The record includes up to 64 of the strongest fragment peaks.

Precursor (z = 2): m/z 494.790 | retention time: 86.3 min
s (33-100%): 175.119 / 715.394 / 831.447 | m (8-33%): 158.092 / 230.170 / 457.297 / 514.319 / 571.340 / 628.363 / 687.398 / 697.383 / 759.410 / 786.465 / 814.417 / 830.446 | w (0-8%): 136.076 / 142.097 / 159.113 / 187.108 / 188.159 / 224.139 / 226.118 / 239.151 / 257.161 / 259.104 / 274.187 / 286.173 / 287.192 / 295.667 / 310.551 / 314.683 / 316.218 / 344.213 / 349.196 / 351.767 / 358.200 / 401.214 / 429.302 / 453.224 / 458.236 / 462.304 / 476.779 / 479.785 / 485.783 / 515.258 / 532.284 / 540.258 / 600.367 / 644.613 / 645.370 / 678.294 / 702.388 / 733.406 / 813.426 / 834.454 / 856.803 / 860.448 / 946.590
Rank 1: (tmt)-GGLGGGSVR (99%)
Monoisotopic mass: 987.5664 Da
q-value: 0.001
From protein: Keratin, type I cytoskeletal 19 (KRT19, P08727)
Position in protein: 16-24
Species: Homo sapiens
Peptide ends: one end was not made by the enzyme
Assignments: y1-NH3 at 158.092 | internal-SV-CO at 159.113 | y1 at 175.119 | internal-SV at 187.108 | tag ion at 230.170 | y2-NH3 at 257.161 | internal-GGGS at 259.104 | y2 at 274.187 | b1 at 287.192 | a2 at 316.218 | b2 at 344.213 | y4-NH3 at 401.214 | a3 at 429.302 | b3 at 457.297 | y5-NH3 at 458.236 | prec-H2O++ at 485.783 | b4 at 514.319 | y6-NH3 at 515.258 | y6 at 532.284 | b5 at 571.340 | a6 at 600.367 | b6 at 628.363 | y7 at 645.370 | a7 at 687.398 | b7-H2O at 697.383 | y8 at 702.388 | b7 at 715.394

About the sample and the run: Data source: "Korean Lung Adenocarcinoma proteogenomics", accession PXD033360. The sample comes from Homo sapiens. Sample details: material: lung tissue; clinical group: never-smoker lung adenocarcinoma without EGFR or ALK alteration; extract: tryptic peptides, high-pH reversed-phase fraction, global proteome; fraction: 14. The enzyme used for digestion was trypsin. Instrument and fragmentation method: Q Exactive, HCD.